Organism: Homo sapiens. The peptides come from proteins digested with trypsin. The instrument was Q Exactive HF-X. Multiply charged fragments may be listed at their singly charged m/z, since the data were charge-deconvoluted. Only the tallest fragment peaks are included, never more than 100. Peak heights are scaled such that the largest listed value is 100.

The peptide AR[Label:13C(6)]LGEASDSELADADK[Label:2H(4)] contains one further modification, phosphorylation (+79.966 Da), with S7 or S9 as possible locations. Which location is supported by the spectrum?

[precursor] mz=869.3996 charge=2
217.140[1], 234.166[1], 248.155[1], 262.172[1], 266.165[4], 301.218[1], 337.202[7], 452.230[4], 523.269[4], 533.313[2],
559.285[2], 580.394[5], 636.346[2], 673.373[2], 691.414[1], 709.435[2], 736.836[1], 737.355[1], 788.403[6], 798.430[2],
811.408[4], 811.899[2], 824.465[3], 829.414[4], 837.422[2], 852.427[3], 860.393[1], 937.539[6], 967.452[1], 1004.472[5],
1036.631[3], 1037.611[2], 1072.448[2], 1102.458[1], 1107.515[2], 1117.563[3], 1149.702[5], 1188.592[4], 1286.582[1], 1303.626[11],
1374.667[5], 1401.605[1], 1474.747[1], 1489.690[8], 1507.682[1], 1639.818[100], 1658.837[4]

Position of the modification: S7. Written out: AR[Label:13C(6)]LGEAS[Phospho]DSELADADK[Label:2H(4)]. There is a fit between y8 at 852.427 and y9 at 967.452 and S7, and none between y8 at 852.427 and y9 at 967.452 and S9.

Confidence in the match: 0.99
Peak assignments: y2 at 266.17; y3 at 337.20; y4 at 452.23; y5 at 523.27; y6 at 636.35; y8 at 852.43; y9 at 967.45; b2 at 234.17; b5 at 533.31; b10 at 1102.46; b12 at 1286.58; b13 at 1401.61; b14++ at 736.84; y2-H2O at 248.16; y11-H3PO4 at 1107.52; b2-NH3 at 217.14; b7-H3PO4 at 673.37; b8-H3PO4 at 788.40; b10-H3PO4 at 1004.47; b11-H3PO4 at 1117.56; b11-H3PO4++ at 559.29; b12-H3PO4 at 1188.59; b13-H3PO4 at 1303.63; b14-H3PO4 at 1374.67; b15-H3PO4 at 1489.69; precursor-H2O++ at 860.39